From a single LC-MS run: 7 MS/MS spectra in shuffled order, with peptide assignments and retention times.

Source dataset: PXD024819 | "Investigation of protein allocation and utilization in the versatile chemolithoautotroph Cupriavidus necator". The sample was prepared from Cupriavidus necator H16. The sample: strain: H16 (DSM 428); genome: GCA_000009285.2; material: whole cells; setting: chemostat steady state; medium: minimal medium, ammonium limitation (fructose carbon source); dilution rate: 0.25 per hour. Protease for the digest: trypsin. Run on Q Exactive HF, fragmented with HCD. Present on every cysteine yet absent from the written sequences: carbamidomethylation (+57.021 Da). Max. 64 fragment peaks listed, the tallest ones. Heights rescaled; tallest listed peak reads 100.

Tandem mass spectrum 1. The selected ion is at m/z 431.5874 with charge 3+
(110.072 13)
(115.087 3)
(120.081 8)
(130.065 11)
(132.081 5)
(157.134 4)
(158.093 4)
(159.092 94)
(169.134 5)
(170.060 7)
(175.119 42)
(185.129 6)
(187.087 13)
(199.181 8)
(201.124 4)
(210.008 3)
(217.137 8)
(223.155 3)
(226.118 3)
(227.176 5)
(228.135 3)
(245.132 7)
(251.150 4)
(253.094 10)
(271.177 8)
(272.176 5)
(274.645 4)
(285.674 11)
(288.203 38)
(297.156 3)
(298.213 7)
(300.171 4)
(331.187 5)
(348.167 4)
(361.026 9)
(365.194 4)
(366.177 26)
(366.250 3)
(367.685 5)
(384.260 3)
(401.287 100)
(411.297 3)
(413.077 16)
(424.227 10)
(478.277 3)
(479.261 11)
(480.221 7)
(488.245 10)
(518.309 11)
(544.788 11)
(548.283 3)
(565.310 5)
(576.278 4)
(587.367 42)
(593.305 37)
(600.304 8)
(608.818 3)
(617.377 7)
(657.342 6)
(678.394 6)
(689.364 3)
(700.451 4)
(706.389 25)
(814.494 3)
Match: LDHINLWLLR, probability 99%
Annotated peaks: 110.072 [H immonium], 158.093 [y1-NH3], 159.092 [W immonium], 175.119 [y1], 199.181 [int LL-CO], 201.124 [a2], 223.155 [int HI-CO], 227.176 [int LL], 228.135 [int IN], 251.150 [int HI], 253.094 [int DH], 271.177 [y2-NH3], 272.176 [int LW-CO], 285.674 [y4-NH3 2+], 288.203 [y2], 297.156 [b5 2+], 300.171 [int LW], 348.167 [b3-H2O], 365.194 [int HIN], 366.177 [b3], 384.260 [y3-NH3], 401.287 [y3], 478.277 [int HINL], 479.261 [b4], 480.221 [int DHIN], 565.310 [a5], 576.278 [b5-NH3], 587.367 [y4], 593.305 [b5], 678.394 [a6], 689.364 [b6-NH3], 700.451 [y5], 706.389 [b6], 814.494 [y6]
RT: 52.4 min

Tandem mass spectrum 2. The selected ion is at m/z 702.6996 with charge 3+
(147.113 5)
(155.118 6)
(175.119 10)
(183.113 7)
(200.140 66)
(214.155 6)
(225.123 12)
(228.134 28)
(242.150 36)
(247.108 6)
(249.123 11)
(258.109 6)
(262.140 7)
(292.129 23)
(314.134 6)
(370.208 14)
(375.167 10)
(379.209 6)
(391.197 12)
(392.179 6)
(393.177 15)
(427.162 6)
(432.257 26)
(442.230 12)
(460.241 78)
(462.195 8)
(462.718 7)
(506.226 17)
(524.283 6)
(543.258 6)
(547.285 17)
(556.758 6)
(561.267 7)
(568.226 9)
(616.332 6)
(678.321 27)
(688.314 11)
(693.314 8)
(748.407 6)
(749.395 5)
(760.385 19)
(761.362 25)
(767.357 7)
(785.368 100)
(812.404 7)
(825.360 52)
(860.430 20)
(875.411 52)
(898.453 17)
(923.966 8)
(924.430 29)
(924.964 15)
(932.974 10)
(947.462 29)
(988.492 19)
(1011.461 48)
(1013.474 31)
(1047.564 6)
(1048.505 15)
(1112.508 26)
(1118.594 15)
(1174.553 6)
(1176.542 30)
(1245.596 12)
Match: LQQIAGHIADALN(deam)GSGVPTDK, probability 98%
Annotated peaks: 147.113 [y1], 214.155 [a2], 225.123 [b2-NH3], 242.150 [b2], 258.109 [int ADA], 262.140 [y2], 314.134 [int PTD], 370.208 [b3], 379.209 [int IAGH], 442.230 [y4-H2O], 460.241 [y4], 524.283 [b10 2+], 616.332 [y6], 748.407 [b7], 760.385 [y8], 812.404 [y17 2+], 860.430 [y18-NH3 2+], 875.411 [y9], 923.966 [y19-H2O 2+], 932.974 [y19 2+], 988.492 [y10], 1047.564 [b10], 1118.594 [b11], 1174.553 [y12], 1245.596 [y13]
RT: 38.5 min

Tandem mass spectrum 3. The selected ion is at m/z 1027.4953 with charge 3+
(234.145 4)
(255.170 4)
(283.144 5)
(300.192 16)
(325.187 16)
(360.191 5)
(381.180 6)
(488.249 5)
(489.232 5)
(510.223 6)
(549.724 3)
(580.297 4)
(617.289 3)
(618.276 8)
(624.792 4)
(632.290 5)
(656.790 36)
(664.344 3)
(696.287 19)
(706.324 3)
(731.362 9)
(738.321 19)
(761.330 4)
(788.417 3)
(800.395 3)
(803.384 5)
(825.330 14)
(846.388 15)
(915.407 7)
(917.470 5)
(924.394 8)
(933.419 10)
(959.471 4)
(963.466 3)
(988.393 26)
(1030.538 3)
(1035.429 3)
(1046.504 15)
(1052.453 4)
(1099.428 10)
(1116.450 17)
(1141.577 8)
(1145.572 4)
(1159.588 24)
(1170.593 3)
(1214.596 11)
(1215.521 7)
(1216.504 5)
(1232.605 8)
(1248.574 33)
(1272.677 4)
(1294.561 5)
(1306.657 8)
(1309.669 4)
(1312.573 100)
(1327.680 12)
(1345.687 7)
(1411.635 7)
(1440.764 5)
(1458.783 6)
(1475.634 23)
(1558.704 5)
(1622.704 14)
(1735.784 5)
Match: SVLPVYEELN(deam)SLLFYPVQYEGEEM(ox)SK, probability 98%
Annotated peaks: 234.145 [y2], 300.192 [b3], 325.187 [int PVQ], 360.191 [int PVY], 381.180 [y3], 488.249 [int YPVQ], 489.232 [int PVYE], 510.223 [y4], 549.724 [y9-H2O 2+], 617.289 [int PVQYE], 618.276 [int PVYEE], 624.792 [y11-CH4SO 2+], 632.290 [y6-CH4SO], 656.790 [y11 2+], 696.287 [y6], 706.324 [y12-CH4SO 2+], 731.362 [int PVYEEL], 738.321 [y12 2+], 761.330 [y7-CH4SO], 788.417 [b7], 825.330 [y7], 917.470 [b8], 924.394 [y8-CH4SO], 988.393 [y8], 1030.538 [b9], 1052.453 [y9-CH4SO], 1099.428 [y9-NH3], 1116.450 [y9], 1145.572 [b10], 1214.596 [b11-H2O], 1215.521 [y10], 1232.605 [b11], 1248.574 [y11-CH4SO], 1294.561 [y11-H2O], 1312.573 [y11], 1327.680 [b12-H2O], 1345.687 [b12], 1411.635 [y12-CH4SO], 1440.764 [b13-H2O], 1458.783 [b13], 1475.634 [y12], 1558.704 [y13-CH4SO], 1622.704 [y13], 1735.784 [y14]
RT: 77.7 min

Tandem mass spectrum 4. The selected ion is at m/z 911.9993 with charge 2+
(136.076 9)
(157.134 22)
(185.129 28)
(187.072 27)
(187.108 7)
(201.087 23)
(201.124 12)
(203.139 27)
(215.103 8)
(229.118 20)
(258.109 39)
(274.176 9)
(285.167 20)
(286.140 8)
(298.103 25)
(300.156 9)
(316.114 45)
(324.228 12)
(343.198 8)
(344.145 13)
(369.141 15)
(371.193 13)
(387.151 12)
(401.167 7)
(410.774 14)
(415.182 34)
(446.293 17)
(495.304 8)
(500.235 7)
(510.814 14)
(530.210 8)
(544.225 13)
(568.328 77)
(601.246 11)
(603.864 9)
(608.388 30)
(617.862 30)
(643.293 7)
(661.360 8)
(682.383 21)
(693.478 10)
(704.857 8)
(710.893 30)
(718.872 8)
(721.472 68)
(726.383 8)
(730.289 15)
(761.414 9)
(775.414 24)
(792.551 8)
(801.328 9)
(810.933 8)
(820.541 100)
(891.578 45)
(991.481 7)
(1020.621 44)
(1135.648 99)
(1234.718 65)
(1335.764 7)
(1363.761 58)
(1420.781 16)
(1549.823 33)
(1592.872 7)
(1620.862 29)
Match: AGRPLLIVAEDVEGEALA, probability 99%
Annotated peaks: 185.129 [y2-H2O], 187.072 [int EG], 187.108 [int DV-CO], 201.087 [int AE], 201.124 [int VE-CO], 203.139 [y2], 215.103 [int DV], 229.118 [int VE], 258.109 [int GEA], 274.176 [y3], 285.167 [b3], 286.140 [int VEG], 298.103 [int AED-H2O], 300.156 [int VAE], 316.114 [int AED], 324.228 [int PLL], 344.145 [int EDV], 371.193 [int GEAL], 387.151 [int EGEA], 401.167 [int DVEG], 415.182 [int VAED], 446.293 [b9 2+], 495.304 [b5], 510.814 [b10 2+], 568.328 [b11 2+], 608.388 [b6], 617.862 [b12 2+], 682.383 [b13 2+], 693.478 [a7], 710.893 [b14 2+], 721.472 [b7], 775.414 [b15 2+], 792.551 [a8], 810.933 [b16 2+], 820.541 [b8], 891.578 [b9], 1020.621 [b10], 1135.648 [b11], 1234.718 [b12], 1335.764 [a13], 1363.761 [b13], 1420.781 [b14], 1549.823 [b15], 1592.872 [a16], 1620.862 [b16]
RT: 57.3 min

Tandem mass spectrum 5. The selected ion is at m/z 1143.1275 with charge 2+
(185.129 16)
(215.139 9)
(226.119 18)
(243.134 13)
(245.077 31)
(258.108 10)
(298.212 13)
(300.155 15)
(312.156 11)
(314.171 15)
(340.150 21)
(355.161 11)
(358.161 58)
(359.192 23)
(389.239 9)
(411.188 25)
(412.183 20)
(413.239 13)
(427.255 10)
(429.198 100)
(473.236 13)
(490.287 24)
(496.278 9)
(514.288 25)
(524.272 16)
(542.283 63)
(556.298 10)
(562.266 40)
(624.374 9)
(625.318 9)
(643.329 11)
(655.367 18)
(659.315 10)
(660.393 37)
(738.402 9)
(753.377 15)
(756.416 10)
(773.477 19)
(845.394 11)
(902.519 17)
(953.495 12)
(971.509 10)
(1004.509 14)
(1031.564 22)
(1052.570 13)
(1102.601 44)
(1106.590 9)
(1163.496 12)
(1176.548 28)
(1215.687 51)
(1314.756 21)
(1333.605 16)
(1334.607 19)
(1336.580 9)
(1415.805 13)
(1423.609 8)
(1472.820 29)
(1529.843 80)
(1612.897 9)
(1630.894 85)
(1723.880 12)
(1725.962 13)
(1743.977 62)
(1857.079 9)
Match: EDIAILTGGTVIAEEIGLTLEK, probability 99%
Annotated peaks: 185.129 [int IA], 215.139 [int LT], 243.134 [int EI], 245.077 [b2], 298.212 [int IAI], 300.155 [int DIA], 314.171 [int IAE], 340.150 [b3-H2O], 358.161 [b3], 389.239 [y3], 411.188 [b4-H2O], 413.239 [int DIAI], 429.198 [b4], 490.287 [y4], 514.288 [a5], 524.272 [b5-H2O], 542.283 [b5], 655.367 [b6], 660.393 [y6], 738.402 [b7-H2O], 756.416 [b7], 773.477 [y7], 902.519 [y8], 953.495 [b10-H2O], 971.509 [b10], 1031.564 [y9], 1052.570 [b11-H2O], 1102.601 [y10], 1215.687 [y11], 1314.756 [y12], 1415.805 [y13], 1472.820 [y14], 1529.843 [y15], 1630.894 [y16], 1725.962 [y17-H2O], 1743.977 [y17]
RT: 76.5 min

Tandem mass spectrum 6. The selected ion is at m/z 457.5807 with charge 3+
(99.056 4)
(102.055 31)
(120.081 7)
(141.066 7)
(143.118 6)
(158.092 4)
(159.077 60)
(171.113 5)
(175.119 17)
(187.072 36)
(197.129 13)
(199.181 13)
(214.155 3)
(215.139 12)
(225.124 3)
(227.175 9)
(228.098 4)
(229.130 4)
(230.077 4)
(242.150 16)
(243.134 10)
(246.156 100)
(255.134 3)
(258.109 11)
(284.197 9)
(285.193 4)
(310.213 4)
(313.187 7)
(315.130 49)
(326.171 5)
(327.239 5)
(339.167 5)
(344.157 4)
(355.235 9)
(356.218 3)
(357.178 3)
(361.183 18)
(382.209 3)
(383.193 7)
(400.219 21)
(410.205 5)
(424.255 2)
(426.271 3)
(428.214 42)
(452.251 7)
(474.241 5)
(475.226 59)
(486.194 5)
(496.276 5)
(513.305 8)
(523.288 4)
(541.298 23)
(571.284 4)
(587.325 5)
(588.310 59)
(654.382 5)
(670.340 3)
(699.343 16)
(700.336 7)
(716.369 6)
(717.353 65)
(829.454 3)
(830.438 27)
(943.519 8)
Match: DAAGILLEINN(deam)AR, probability 99%
Annotated peaks: 102.055 [E immonium], 143.118 [int GI-CO], 158.092 [y1-NH3], 159.077 [a2], 171.113 [int GI], 175.119 [y1], 187.072 [b2], 199.181 [int IL-CO], 215.139 [int LE-CO], 225.124 [int LE-H2O], 227.175 [int IL], 229.130 [y2-NH3], 230.077 [int NN(deam)], 242.150 [int AGI], 243.134 [int LE], 246.156 [y2], 258.109 [b3], 284.197 [int GIL], 313.187 [int AAGI], 315.130 [b4], 339.167 [int EIN-H2O], 344.157 [y3-NH3], 355.235 [int AGIL], 356.218 [int LLE], 357.178 [int EIN], 361.183 [y3], 400.219 [a5], 410.205 [b5-H2O], 428.214 [b5], 475.226 [y4], 513.305 [a6], 523.288 [b6-H2O], 541.298 [b6], 571.284 [y5-NH3], 588.310 [y5], 654.382 [b7], 699.343 [y6-H2O], 717.353 [y6], 830.438 [y7], 943.519 [y8]
RT: 54.8 min

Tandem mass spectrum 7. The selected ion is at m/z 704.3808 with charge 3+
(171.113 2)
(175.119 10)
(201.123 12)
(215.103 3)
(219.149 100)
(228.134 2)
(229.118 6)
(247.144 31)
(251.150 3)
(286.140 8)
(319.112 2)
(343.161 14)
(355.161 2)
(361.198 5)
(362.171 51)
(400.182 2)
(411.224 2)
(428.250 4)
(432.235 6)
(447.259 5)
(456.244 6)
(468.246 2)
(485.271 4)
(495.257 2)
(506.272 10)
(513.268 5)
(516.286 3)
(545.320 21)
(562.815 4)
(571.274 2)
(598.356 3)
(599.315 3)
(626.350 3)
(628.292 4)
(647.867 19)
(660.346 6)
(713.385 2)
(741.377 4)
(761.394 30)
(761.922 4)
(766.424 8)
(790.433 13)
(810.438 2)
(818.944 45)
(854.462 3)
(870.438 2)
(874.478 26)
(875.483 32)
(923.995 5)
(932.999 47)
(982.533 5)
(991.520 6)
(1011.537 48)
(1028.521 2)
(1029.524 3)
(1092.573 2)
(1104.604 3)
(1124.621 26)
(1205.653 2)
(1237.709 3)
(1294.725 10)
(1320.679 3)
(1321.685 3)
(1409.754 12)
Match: FVDLGGIDGLLHITDLAWR, probability 99%
Annotated peaks: 171.113 [int LG], 175.119 [y1], 201.123 [int DL-CO], 215.103 [int VD], 219.149 [a2], 228.134 [int LGG], 229.118 [int DL], 247.144 [b2], 251.150 [int LH], 286.140 [int DLG], 343.161 [int DLGG], 361.198 [y2], 362.171 [b3], 432.235 [y3], 506.272 [y8 2+], 545.320 [y4], 562.815 [y9 2+], 647.867 [y11 2+], 660.346 [y5], 761.394 [y6], 761.922 [y13 2+], 790.433 [y14 2+], 810.438 [y15-NH3 2+], 818.944 [y15 2+], 874.478 [y7], 875.483 [y16 2+], 923.995 [y17-H2O 2+], 932.999 [y17 2+], 982.533 [y18 2+], 1011.537 [y8], 1124.621 [y9], 1237.709 [y10], 1294.725 [y11], 1409.754 [y12]
RT: 72.2 min